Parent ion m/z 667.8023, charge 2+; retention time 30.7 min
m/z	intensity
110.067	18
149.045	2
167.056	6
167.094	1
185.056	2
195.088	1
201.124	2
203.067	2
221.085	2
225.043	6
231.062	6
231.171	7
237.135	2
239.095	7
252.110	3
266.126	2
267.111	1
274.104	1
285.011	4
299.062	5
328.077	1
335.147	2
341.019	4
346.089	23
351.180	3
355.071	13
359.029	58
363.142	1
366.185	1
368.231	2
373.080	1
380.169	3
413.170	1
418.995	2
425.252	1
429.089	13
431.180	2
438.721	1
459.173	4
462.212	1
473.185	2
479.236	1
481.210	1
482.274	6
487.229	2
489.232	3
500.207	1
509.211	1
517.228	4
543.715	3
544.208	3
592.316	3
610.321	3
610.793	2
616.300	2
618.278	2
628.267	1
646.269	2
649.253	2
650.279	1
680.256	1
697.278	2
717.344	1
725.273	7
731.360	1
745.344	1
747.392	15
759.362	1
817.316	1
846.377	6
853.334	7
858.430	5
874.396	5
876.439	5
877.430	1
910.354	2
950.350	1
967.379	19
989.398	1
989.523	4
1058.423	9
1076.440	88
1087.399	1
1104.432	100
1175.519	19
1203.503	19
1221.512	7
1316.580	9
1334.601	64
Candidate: DDDLEHQGGHVL
Assignment confidence: 99%
Mods: none; Molecular formula: C55H83N17O22; Precursor error: +0.1 ppm; Bond coverage: 10 of 11; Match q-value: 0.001; From protein: Kininogen-1 (KNG1, P01042); Residues the ladder does not order: none
Marked peaks:
* 203.067 = a2
* 231.062 = b2
* 231.171 = y2
* 252.110 = int. GGH
* 328.077 = b3-H2O
* 346.089 = b3
* 351.180 = int. GGHV
* 363.142 = b6++
* 368.231 = y3
* 380.169 = int. HQGG
* 425.252 = y4
* 431.180 = a4
* 438.721 = y8++
* 459.173 = b4
* 482.274 = y5
* 543.715 = b10-H2O++
* 544.208 = b10-NH3++
* 697.278 = a6
* 725.273 = b6
* 747.392 = y7
* 853.334 = b7
* 858.430 = y8-H2O
* 876.439 = y8
* 910.354 = b8
* 950.350 = b9-NH3
* 967.379 = b9
* 989.523 = y9
* 1076.440 = a10
* 1104.432 = b10
* 1175.519 = a11
* 1203.503 = b11
* 1334.601 = prec

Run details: This sample is of Homo sapiens origin. Serum from patients with biopsy-confirmed metabolic dysfunction-associated steatotic liver disease (MASLD) and matched healthy controls was profiled by untargeted low molecular weight proteomics and peptidomics. The goal was to find circulating peptides, especially oxidised apolipoprotein fragments, that distinguish MASLD from controls and relate to disease stage and metabolic features. Sample conditions: material: serum. The peptides under study were measured in the absence of a protease digestion step. Data were collected on Q Exactive.